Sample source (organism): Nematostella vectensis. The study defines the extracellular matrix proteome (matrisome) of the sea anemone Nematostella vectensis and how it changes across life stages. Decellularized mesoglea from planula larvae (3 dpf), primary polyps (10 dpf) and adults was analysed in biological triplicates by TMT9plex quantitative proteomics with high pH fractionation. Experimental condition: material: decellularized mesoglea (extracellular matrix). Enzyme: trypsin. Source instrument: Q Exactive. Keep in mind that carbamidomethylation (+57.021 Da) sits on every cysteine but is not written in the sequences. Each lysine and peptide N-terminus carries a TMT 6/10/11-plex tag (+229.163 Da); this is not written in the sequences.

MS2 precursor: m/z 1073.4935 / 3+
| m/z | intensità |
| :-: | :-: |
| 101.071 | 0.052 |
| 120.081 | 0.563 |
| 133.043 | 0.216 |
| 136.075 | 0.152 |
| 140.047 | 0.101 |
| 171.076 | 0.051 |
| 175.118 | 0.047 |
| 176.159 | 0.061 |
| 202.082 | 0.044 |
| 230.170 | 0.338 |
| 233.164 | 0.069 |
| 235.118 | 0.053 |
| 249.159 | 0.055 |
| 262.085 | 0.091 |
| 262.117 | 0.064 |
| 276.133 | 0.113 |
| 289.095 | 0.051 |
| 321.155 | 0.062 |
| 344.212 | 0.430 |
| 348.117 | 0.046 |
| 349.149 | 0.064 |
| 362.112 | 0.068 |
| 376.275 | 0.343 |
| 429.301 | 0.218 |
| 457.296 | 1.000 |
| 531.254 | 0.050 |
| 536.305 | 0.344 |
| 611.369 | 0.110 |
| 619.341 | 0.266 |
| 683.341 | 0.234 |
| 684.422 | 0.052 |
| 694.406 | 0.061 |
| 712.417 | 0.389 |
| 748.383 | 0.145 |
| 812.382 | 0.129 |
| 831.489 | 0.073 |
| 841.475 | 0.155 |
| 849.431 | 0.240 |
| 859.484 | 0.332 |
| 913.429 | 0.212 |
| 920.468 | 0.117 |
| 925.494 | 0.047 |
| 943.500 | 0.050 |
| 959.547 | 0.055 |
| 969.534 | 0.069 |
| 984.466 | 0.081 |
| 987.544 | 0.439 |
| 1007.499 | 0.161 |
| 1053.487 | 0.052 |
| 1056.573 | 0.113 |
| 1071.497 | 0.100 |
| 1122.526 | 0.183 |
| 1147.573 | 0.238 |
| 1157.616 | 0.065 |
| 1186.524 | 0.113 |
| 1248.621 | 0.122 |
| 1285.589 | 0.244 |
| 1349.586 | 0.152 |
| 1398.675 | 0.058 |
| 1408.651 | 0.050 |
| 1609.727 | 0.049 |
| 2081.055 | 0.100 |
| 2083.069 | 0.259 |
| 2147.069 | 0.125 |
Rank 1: NLPGTFQCTCSGGFIYDSATEM(ox)CK (confidence 0.99)
Chemical formula: C131[13C]8H214N32[15N]2O45S4
Theoretical neutral mass: 3217.4594 Da
Matched intensity: 87%
Bonds covered: 19 of 23
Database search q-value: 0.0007
Source protein: Uncharacterized protein (NEMVEDRAFT_v1g11770, A7SBY8)
Position in protein: 414-437
Order taken from the database: P3-G4, S11-G13, F14-I15
Assignments:
101.07,immonium Q
120.08,immonium F
133.04,immonium C(cam)
136.08,immonium Y
202.08,internal SGG
230.17,tag ion
262.09,internal CT
262.12,internal GGF
276.13,internal FQ
289.10,internal QC
344.21,b1
349.15,internal SGGF
362.11,internal CSGG
376.28,y1
429.30,a2
457.30,b2
531.25,internal PGTFQ
536.31,y2
611.37,b4
619.34,y3-CH4SO
683.34,y3
684.42,a5
694.41,b5-H2O
712.42,b5
748.38,y4-CH4SO
812.38,y4
831.49,a6
841.48,b6-H2O
849.43,y5-CH4SO
859.48,b6
913.43,y5
920.47,y6-CH4SO
959.55,a7
969.53,b7-H2O
984.47,y6
987.54,b7
1007.50,y7-CH4SO
1053.49,y7-H2O
1071.50,y7
1122.53,y8-CH4SO
1147.57,b8
1186.52,y8
1248.62,b9
1285.59,y9-CH4SO
1349.59,y9
1398.68,y10-CH4SO
1408.65,b10
1609.73,b13